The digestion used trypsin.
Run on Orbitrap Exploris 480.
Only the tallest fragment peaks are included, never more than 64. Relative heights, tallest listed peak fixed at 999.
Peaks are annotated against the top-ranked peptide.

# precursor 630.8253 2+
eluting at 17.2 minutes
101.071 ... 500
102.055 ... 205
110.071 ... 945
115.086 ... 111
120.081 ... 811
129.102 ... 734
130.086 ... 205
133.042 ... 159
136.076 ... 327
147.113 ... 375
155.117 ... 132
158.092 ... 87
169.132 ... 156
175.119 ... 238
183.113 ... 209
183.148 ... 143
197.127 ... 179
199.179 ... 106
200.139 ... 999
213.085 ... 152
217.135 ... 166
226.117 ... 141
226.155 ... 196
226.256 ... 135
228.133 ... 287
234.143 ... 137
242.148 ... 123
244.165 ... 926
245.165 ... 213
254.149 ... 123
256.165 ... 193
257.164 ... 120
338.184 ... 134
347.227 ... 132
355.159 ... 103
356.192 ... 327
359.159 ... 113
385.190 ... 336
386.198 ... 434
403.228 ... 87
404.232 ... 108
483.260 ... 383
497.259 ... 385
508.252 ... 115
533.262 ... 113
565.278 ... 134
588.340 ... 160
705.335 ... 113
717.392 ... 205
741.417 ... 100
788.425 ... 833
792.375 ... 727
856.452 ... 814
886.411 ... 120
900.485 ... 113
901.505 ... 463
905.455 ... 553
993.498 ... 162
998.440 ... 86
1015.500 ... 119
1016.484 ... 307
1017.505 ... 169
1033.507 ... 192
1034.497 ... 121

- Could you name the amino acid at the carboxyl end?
  K, lysine.

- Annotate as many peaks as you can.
  147.113,y1 +K
234.143,y2 +S
347.227,y3 +L
705.335,y6 +NED
792.375,y7 +S
905.455,y8 +I
1033.507,y9 +Q
228.133,b2 +NL
356.192,b3 +Q
129.102,y1-H2O
130.086,y1-NH3
1015.500,y9-H2O
1016.484,y9-NH3
508.252,y9-H2O^2
565.278,y10-NH3^2
338.184,b3-H2O
200.139,a2
101.071,imm. Q
102.055,imm. E

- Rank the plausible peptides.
  NLQISNEDLSK
Est. probability: 0.99
Alternatives: nothing close